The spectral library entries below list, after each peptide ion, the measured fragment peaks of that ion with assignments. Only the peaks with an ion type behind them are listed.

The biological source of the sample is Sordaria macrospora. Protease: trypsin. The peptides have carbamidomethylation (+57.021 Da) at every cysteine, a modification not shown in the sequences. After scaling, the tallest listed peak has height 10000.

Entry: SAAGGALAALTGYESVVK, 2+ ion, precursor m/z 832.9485
	(136.075, 1317) Y immonium
	(147.113, 913) y1
	(159.077, 1143) b2
	(185.128, 483) int. AL
	(212.103, 512) b3-H2O
	(230.113, 556) b3
	(246.181, 824) y2
	(257.124, 1229) int. AAGG
	(269.124, 587) b4-H2O
	(326.145, 3262) b5-H2O
	(344.154, 795) b5
	(387.197, 825) a6
	(397.183, 5020) b6-H2O
	(415.193, 1903) b6
	(432.282, 1620) y4
	(500.283, 714) a7
	(510.267, 2184) b7-H2O
	(528.278, 1016) b7
	(561.327, 878) y5
	(581.303, 1808) b8-H2O
	(599.315, 959) b8
	(652.345, 895) b9-H2O
	(670.356, 660) b9
	(724.386, 688) y6
	(781.411, 3875) y7
	(882.457, 5649) y8
	(995.540, 4558) y9
	(1066.579, 8726) y10
	(1119.597, 504) y11-H2O
	(1137.619, 10000) y11
	(1250.698, 4829) y12
	(1321.743, 1078) y13
	(1378.760, 998) y14
Posterior probability: 0.99

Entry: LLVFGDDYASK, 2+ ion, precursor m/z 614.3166
	(86.094, 8262) L/I immonium
	(120.081, 1781) F immonium
	(129.102, 5361) y1-H2O
	(130.086, 802) y1-NH3
	(136.076, 1929) Y immonium
	(147.113, 2087) y1
	(185.164, 1748) int. LV-CO
	(199.180, 9810) a2
	(213.159, 1075) int. LV
	(219.149, 2249) int. VF-CO
	(227.175, 10000) b2
	(234.145, 835) y2
	(247.144, 524) int. VF
	(305.181, 984) y3
	(326.243, 1054) b3
	(435.151, 443) int. FGDD
	(468.243, 1422) y4
	(583.271, 1057) y5
	(698.295, 314) y6
	(755.322, 5454) y7
	(902.387, 8994) y8
	(1001.455, 5864) y9
Posterior probability: 0.99